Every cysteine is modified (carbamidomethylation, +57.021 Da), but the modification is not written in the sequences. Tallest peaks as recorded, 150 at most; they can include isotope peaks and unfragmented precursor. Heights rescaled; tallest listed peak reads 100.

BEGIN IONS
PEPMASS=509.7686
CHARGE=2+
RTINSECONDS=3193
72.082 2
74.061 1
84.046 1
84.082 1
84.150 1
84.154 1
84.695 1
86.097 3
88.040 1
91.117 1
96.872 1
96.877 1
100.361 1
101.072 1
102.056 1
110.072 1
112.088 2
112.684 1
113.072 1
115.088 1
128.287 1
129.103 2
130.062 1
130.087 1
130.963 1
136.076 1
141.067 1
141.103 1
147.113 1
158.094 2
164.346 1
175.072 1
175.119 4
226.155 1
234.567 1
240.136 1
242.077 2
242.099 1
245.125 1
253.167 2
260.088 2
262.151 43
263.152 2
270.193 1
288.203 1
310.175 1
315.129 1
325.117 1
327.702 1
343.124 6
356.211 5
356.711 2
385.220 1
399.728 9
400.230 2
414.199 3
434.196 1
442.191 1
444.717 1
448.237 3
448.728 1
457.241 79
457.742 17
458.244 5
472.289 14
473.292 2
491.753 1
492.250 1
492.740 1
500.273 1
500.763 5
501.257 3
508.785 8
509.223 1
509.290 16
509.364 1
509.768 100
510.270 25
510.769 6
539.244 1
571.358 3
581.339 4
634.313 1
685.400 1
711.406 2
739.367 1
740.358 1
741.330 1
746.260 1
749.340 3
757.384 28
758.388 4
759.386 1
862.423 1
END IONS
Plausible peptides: {"LRDSIGDSR": "90%"}
Share of listed intensity explained: 54%; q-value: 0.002
Fragment assignments:
175.119  y1
262.151  y2
434.196  y4
634.313  y6
749.340  y7
270.193  b2
385.220  b3
757.384  b7
158.094  y1-NH3
245.125  y2-NH3
444.717  y8-NH3(2+)
253.167  b2-NH3
739.367  b7-H2O
740.358  b7-NH3
414.199  b8-NH3(2+)
500.763  p-H2O(2+)
501.257  p-NH3(2+)
509.768  p(2+)
242.077  internal GDS-H2O
260.088  internal GDS
86.097  immonium L/I
88.040  immonium D
112.088  immonium R-NH3
263.152  y2 isotope
510.270  p(2+) isotope
510.769  p(2+) 2nd isotope
758.388  b7 isotope
759.386  b7 2nd isotope

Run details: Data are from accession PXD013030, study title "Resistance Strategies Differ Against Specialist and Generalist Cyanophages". Enzymatic digestion was performed using trypsin. Instrument: Q Exactive (fragmentation by HCD).